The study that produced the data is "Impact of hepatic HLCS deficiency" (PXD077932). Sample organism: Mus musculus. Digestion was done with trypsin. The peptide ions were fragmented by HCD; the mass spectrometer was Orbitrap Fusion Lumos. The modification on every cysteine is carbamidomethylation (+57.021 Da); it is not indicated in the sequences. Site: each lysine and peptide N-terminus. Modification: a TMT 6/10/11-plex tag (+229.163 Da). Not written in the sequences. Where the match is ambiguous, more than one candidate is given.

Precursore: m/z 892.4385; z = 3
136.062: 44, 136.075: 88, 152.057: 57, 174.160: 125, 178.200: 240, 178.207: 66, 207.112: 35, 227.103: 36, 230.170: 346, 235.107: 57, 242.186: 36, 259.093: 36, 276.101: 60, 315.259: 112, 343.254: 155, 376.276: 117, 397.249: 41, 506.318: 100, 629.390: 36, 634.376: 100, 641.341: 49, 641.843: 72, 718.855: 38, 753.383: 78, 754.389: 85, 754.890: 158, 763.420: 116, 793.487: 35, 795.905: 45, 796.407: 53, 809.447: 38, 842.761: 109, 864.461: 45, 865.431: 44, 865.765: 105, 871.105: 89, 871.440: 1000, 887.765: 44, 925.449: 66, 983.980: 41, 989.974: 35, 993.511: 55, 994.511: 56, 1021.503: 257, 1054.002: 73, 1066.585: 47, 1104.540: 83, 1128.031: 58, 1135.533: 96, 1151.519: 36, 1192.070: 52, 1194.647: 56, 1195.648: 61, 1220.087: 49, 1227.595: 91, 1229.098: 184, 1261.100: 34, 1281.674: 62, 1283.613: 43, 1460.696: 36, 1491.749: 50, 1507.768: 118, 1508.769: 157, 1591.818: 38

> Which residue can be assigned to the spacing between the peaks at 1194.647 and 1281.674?
The step is 87.027; serine (S) has residue mass 87.032 and matches it.

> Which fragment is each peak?
376.276 [y1], 793.487 [y4], 397.249 [y4²⁺], 1066.585 [y7], 1194.647 [y9], 1281.674 [y10], 641.341 [y10²⁺], 1507.768 [y12], 754.389 [y12²⁺], 343.254 [b1], 506.318 [b2], 634.376 [b3], 763.420 [b4], 1021.503 [b6], 629.390 [y3-NH3], 1104.540 [b7-CH4SO], 1151.519 [b7-NH3], 315.259 [a1], 993.511 [a6], 871.105 [parent-CH4SO³⁺], 136.075 [Y immonium], 230.170 [cleaved tag], 641.843 [y10²⁺+i], 994.511 [a6+i], 1195.648 [y9+i], 1508.769 [y12+i]

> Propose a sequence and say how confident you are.
- IYQEEEM(ox)PESGAGSEFNRK	very high